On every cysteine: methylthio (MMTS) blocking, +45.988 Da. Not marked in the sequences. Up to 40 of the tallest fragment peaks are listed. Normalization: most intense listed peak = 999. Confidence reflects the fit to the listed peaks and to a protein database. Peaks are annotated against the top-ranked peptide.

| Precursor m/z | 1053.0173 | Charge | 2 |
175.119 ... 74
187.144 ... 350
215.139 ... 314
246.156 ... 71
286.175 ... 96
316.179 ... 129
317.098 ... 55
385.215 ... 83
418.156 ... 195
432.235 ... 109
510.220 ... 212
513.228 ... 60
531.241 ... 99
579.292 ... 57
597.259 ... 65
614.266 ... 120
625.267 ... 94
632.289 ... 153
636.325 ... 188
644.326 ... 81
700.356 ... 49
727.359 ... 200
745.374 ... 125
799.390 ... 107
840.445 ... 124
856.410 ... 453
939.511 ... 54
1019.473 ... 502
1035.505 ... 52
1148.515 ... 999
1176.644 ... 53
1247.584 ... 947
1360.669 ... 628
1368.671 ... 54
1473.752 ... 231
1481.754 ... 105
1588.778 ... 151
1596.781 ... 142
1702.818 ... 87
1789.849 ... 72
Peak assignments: 175.12 is y1, 246.16 is y2, 432.24 is y3, 636.33 is y5, 799.39 is y6, 856.41 is y7, 1019.47 is y8, 1148.52 is y9, 1247.58 is y10, 1360.67 is y11, 1473.75 is y12, 1588.78 is y13, 1702.82 is y14, 1789.85 is y15, 215.14 is b2, 632.29 is b6, 745.37 is b7, 727.36 is b7-H2O, 840.45 is b8-H2O, 939.51 is b9-H2O, 187.14 is a2, 418.16 is int(TSND)
Sequence: TLTSNDLLVEYGYGFWAR
Match confidence: 99%
Modified residues: none
Elemental formula: C98H141N23O29
Mass error: -3.1 ppm
Intensity explained: 79%
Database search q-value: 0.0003
Neutral mass: 2104.020 Da

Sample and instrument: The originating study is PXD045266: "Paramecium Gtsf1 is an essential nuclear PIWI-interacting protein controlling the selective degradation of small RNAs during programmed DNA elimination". Sample species: Paramecium triaurelia. The digest was prepared with trypsin. Spectra were acquired on LTQ Orbitrap Elite.